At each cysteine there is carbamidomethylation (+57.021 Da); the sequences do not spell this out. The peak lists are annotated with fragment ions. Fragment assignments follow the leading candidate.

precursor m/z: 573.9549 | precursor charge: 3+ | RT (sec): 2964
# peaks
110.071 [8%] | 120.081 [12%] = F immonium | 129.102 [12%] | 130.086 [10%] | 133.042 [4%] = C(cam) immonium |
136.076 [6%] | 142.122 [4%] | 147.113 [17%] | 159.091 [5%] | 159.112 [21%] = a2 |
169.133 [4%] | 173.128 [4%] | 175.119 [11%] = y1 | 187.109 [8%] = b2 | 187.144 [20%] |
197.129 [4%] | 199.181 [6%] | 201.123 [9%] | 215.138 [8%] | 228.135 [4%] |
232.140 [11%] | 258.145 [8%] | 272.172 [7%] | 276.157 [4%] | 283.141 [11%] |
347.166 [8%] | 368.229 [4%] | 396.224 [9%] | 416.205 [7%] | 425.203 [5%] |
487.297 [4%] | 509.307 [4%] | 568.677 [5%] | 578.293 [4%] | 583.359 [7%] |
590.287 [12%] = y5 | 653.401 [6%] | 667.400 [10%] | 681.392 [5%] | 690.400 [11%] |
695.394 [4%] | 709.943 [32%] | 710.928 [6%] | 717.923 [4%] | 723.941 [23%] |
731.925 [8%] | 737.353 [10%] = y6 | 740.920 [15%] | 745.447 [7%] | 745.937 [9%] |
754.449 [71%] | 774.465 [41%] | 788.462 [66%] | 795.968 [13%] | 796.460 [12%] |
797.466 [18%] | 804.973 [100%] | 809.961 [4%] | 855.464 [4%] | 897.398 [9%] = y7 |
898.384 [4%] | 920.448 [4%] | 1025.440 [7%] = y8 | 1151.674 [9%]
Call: SVPANLLQCFGEQTR
ID confidence: high, 90%
Close rivals: none
Modifications: only the fixed ones; Chemical formula: C73H118N22O24S; Calculated mass: 1718.8410 Da; Precursor mass error: +1.1 ppm; Intensity explained: 12%; Backbone bonds with an ion: 6 of 14; Source protein: Aminoacyl tRNA synthase complex-interacting multifunctional protein 2 (AIMP2, Q0II26); Observed mass: 1718.843 Da

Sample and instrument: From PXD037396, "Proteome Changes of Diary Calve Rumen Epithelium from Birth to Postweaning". Material from Bos taurus was analysed. The sample: strain: Holstein; material: rumen epithelium. Digestion: trypsin. The spectra come from Q Exactive HF, and fragmentation was by HCD.